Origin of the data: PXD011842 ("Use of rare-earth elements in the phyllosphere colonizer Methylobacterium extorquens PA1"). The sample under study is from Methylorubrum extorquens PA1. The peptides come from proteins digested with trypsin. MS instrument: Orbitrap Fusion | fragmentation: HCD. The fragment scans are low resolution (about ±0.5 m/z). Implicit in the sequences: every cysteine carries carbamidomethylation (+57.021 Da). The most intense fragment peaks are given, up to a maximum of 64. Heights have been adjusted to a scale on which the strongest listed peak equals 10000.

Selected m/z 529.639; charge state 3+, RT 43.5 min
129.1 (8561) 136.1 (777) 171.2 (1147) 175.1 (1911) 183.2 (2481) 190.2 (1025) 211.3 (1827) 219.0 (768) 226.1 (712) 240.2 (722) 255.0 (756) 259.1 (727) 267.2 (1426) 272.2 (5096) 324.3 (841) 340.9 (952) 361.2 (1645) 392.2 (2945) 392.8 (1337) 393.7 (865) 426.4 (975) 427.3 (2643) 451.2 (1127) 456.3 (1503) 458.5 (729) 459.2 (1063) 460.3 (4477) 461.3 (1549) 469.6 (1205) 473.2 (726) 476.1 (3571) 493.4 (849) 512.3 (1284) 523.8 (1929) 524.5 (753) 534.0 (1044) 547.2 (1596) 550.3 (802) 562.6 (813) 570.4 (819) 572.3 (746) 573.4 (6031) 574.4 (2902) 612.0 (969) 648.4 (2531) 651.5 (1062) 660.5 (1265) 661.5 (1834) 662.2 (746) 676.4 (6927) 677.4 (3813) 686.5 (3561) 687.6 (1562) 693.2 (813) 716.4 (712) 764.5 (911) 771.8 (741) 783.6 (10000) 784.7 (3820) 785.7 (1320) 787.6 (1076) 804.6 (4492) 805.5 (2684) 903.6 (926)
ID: RFGDAEKPLLVSVR (confidence 99%)
Formula: C71H119N21O20
Monoisotopic mass: 1585.8940 Da
Intensity explained: 64%
Residues the ladder does not order: F2-D4, V11-V13
Assignments: 783.6 = y7 | 129.1 = a1 | 676.4 = b6 | 573.4 = y5 | 804.6 = b7 | 460.3 = y4 | 784.7 = y7 iso1 | 677.4 = b6 iso1 | 476.1 = b4 | 686.5 = y6 | 392.2 = y7^2+ | 574.4 = y5 iso1 | 805.5 = b7 iso1 | 648.4 = a6 or b12-H2O^2+ | 523.8 = prec-H2O^3+ | 175.1 = y1 | 361.2 = y3 or b3 | 547.2 = b5 | 687.6 = y6 iso1 | 461.3 = y4 iso1 | 456.3 = y8^2+ | 451.2 = b8^2+ | 459.2 = b4-NH3 | 716.4 = y13^2+